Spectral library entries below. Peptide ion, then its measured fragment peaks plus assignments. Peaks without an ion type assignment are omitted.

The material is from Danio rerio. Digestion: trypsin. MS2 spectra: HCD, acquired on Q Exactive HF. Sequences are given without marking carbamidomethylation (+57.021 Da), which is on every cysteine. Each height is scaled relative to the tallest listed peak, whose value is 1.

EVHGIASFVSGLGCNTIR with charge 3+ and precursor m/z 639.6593
(110.0719 | 0.12) H immonium,
(120.0813 | 0.50) F immonium,
(175.1193 | 0.41) y1,
(201.1237 | 0.28) a2,
(229.1188 | 0.50) b2,
(338.1820 | 0.19) a3,
(366.1795 | 0.06) b3,
(423.1994 | 0.08) b4,
(503.2945 | 0.11) y4,
(536.2835 | 0.10) b5,
(607.3229 | 0.14) b6,
(663.3251 | 0.18) y5,
(676.3409 | 0.16) b7-18,
(694.3540 | 0.17) b7,
(703.3234 | 0.06) y6-17,
(720.3469 | 1.00) y6,
(813.4240 | 0.07) a8,
(816.4053 | 0.16) y7-17,
(823.4117 | 0.31) b8-18,
(833.4366 | 0.14) y7,
(841.4227 | 0.22) b8,
(890.4529 | 0.28) y8,
(940.4867 | 0.11) b9,
(977.4857 | 0.52) y9,
(1066.5377 | 0.10) b11-18,
(1084.5394 | 0.12) b11
Confidence: 0.99

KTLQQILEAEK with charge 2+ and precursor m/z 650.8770
(129.1026 | 1.00) y1-18,
(130.0868 | 0.19) y1-17,
(147.1134 | 0.38) y1,
(230.1506 | 0.07) b2,
(258.1456 | 0.12) y2-18,
(276.1569 | 0.10) y2,
(347.1929 | 0.15) y3,
(476.2382 | 0.14) y4,
(589.3190 | 0.12) y5,
(641.8743 | 0.08) p-18^2+,
(642.3696 | 0.16) p-17^2+,
(702.4053 | 0.10) y6,
(712.4398 | 0.08) b6,
(825.5224 | 0.08) b7,
(830.4600 | 0.10) y7,
(941.5001 | 0.07) y8-17,
(954.5608 | 0.08) b8,
(958.5297 | 0.12) y8,
(1025.6058 | 0.06) b9,
(1071.6005 | 0.24) y9,
(1154.6453 | 0.09) b10,
(1172.6603 | 0.27) y10
Confidence: 0.99